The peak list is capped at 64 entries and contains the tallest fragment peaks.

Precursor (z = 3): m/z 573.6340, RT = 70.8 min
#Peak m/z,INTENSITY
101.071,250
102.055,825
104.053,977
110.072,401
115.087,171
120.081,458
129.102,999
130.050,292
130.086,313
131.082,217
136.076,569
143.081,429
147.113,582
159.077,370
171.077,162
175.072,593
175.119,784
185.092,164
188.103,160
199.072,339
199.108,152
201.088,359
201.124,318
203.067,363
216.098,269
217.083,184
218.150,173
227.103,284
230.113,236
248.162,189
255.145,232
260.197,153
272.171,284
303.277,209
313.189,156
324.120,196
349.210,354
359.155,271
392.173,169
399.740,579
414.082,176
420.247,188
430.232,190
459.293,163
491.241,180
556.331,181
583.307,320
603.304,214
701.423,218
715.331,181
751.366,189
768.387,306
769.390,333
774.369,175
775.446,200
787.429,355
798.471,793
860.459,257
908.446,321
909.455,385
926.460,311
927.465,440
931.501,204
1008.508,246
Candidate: KVSSSSESEPELAQLK
Probability correct: 90%
Alternatives: none close
Mods: none | Chemical formula: C72H123N19O29 | Monoisotopic mass: 1717.8734 Da | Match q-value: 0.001 | Measured neutral mass: 1717.880 Da
Peaks accounted for: y1 (147.113) | y2 (260.197) | y4 (459.293) | y6 (701.423) | y7 (798.471) | y7++ (399.740) | y1-H2O (129.102) | y1-NH3 (130.086) | b8-H2O (774.369) | Q immonium (101.071) | E immonium (102.055)
Probable second peptide in the scan: DSMSAAEVGTGQYATTK (3+), giving b2 (203.067) | y2 (248.162) | y3 (349.210) | y4 (420.247) | y5 (583.307) | y7 (768.387) | y9 (926.460)

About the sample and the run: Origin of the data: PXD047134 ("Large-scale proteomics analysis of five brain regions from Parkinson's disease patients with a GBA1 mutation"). Sampled organism(s): Homo sapiens. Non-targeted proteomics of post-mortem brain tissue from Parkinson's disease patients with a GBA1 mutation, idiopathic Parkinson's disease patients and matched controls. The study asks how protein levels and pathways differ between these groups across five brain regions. Experimental condition: material: brain tissue; clinical group: idiopathic Parkinson's disease. The digest was prepared with trypsin. Fragmentation by HCD; spectra measured on Q Exactive HF.